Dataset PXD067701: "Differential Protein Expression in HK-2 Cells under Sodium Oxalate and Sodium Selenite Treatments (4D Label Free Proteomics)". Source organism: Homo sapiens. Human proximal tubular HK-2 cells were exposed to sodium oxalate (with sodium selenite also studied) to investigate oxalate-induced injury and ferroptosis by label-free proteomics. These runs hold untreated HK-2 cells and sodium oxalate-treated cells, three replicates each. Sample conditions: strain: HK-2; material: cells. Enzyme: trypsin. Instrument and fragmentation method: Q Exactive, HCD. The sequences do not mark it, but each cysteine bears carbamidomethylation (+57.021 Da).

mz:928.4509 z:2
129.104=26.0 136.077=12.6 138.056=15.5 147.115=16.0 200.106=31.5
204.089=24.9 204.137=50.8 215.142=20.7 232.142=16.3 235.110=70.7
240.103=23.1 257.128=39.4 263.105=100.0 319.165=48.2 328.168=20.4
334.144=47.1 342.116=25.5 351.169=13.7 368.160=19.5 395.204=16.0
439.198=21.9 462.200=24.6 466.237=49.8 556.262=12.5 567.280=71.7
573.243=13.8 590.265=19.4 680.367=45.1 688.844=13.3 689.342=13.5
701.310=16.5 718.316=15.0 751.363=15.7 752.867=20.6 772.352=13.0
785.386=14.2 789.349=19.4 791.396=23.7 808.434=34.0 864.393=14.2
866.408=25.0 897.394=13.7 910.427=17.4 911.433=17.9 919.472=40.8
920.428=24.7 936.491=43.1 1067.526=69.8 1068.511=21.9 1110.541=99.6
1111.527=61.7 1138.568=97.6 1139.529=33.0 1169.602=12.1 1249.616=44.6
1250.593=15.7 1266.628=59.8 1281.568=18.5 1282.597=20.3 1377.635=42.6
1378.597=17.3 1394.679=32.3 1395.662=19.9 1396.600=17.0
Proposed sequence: DFAQQQAMQQLTFDGK
Match probability: 99%
Chemical formula: C80H122N22O27S | Share of listed intensity explained: 65% | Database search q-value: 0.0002 | Species: Homo sapiens | Observed mass: 1854.887 Da | Specificity: one end was not made by the enzyme | Order not shown by the fragments: D1-F2
Explained peaks: 129.10 = y1-H2O | 147.12 = y1 | 200.11 = int. AQ | 204.14 = y2 | 215.14 = int. LT | 235.11 = a2 | 257.13 = int. QQ | 263.11 = b2 | 319.17 = y3 | 328.17 = int. AQQ | 334.14 = b3 | 462.20 = b4 | 466.24 = y4 | 567.28 = y5 | 573.24 = b5-NH3 | 590.27 = b5 | 680.37 = y6 | 688.84 = y12-H2O(2+) | 689.34 = y12-NH3(2+) | 701.31 = b6-NH3 | 718.32 = b6 | 752.87 = y13-H2O(2+) | 789.35 = b7 | 791.40 = y7-NH3 | 808.43 = y7 | 919.47 = y8-NH3 | 936.49 = y8 | 1067.53 = y9 | 1138.57 = y10 | 1249.62 = y11-NH3 | 1266.63 = y11 | 1377.64 = y12-NH3 | 1394.68 = y12